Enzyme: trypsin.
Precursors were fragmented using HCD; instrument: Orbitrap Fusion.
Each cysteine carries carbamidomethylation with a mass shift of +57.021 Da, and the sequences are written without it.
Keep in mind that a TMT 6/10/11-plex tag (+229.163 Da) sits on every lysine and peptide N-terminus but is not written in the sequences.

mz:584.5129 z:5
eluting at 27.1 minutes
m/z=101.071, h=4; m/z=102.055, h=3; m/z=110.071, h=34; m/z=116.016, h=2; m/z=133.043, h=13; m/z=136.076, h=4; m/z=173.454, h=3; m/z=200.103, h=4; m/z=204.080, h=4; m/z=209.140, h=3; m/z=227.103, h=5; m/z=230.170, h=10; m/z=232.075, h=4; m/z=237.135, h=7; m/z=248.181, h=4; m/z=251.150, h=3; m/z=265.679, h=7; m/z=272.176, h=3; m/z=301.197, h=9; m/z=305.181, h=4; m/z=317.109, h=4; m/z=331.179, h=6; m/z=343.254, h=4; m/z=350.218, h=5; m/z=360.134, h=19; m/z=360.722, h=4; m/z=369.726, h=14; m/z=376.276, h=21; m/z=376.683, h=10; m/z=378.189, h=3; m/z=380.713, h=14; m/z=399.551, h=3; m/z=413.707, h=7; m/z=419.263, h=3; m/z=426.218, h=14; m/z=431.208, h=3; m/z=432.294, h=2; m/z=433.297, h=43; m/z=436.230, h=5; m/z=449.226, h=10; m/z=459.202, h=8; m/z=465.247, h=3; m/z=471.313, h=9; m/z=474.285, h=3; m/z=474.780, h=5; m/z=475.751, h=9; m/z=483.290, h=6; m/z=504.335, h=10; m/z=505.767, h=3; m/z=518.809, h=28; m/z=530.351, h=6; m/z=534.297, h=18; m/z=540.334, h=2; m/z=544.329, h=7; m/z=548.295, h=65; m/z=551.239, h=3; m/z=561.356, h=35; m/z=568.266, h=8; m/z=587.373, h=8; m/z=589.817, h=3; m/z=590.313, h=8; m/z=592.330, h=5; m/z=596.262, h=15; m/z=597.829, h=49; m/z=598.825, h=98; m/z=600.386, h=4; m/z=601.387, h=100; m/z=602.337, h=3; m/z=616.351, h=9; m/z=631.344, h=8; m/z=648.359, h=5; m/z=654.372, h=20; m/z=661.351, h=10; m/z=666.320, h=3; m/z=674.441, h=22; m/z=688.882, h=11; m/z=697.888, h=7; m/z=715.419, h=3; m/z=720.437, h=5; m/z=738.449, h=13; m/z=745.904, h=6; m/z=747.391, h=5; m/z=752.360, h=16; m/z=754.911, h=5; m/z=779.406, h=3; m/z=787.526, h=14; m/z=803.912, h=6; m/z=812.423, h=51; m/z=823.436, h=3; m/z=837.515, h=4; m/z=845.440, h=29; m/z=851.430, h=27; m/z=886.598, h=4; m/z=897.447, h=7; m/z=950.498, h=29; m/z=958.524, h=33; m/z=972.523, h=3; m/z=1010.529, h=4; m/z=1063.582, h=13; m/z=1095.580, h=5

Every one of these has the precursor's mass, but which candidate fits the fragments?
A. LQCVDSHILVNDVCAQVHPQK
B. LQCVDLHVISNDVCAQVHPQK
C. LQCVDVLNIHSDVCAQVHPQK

B, peptide LQCVDLHVISNDVCAQVHPQK. Ion types: b and y; matched: 20 for A, 25 for B and 19 for C.

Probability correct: 99%
Fragment matches:
601.387 → y3
598.825 → y8²⁺
548.295 → b7²⁺
812.423 → b12²⁺
597.829 → b8²⁺
110.071 → immonium H
958.524 → b6
845.440 → b5
518.809 → y7²⁺
376.276 → y1
654.372 → b9²⁺
360.134 → internal CAQ
369.726 → y4²⁺
133.043 → immonium C(cam)
738.449 → y4
688.882 → b10-H2O²⁺
230.170 → cleaved tag
504.335 → y2
301.197 → y3²⁺
471.313 → b2
631.344 → b3
459.202 → internal VCAQ
590.313 → y8-NH3²⁺
697.888 → b10²⁺
237.135 → internal HV
483.290 → y6²⁺
803.912 → b12-NH3²⁺
745.904 → b11-H2O²⁺
648.359 → y9²⁺
754.911 → b11²⁺
474.780 → y6-NH3²⁺
1095.580 → b7
720.437 → y4-H2O
350.218 → internal LHV
436.230 → internal AQVH
232.075 → internal CA
317.109 → internal SND
837.515 → y5
343.254 → b1
204.080 → internal CA-CO
200.103 → internal AQ
101.071 → immonium Q
399.551 → y8³⁺
209.140 → internal HV-CO
465.247 → internal VDLH
251.150 → internal LH
419.263 → y5²⁺